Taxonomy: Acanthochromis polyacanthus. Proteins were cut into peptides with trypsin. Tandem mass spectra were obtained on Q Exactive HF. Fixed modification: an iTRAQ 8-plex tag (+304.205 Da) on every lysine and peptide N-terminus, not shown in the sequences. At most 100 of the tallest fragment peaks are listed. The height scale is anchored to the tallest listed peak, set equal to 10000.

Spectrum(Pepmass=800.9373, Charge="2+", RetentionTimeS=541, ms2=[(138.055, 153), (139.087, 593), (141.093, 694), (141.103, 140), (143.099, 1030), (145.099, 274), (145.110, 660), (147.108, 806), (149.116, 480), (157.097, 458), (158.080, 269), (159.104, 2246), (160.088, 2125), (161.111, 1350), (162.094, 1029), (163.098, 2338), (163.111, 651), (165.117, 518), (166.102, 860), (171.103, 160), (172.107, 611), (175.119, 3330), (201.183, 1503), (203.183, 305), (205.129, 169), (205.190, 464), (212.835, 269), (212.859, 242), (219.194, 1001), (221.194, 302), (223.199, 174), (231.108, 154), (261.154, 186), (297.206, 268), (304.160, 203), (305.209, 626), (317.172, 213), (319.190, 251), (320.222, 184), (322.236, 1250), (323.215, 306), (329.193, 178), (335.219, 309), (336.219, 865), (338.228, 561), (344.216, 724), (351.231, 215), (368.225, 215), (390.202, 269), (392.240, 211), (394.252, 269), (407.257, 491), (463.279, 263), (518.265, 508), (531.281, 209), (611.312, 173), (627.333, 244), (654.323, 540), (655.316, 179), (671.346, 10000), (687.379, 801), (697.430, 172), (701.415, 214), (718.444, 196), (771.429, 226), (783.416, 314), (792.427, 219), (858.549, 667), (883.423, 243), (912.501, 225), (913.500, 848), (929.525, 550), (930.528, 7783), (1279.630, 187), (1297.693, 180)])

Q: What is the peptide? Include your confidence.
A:
- SAVRPDPAAQER, probability 99%

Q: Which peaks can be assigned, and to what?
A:
671.346 y6+
930.528 b6+
175.119 y1+
913.500 b6-NH3+
305.209 tag ion
654.323 y6-NH3+
463.279 b2+
883.423 y8+
912.501 b6-H2O+
792.427 p-NH3++
701.415 b4-NH3+
392.240 b1+
304.160 y2+
718.444 b4+
1297.693 b10+

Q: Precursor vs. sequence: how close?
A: The theoretical m/z is 800.9391, which gives an error of -2.2 ppm.

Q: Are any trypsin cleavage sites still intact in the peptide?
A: Count: 0.

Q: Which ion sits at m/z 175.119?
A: Identity of m/z 175.119: y1+ - the last residue (R), charge 1+.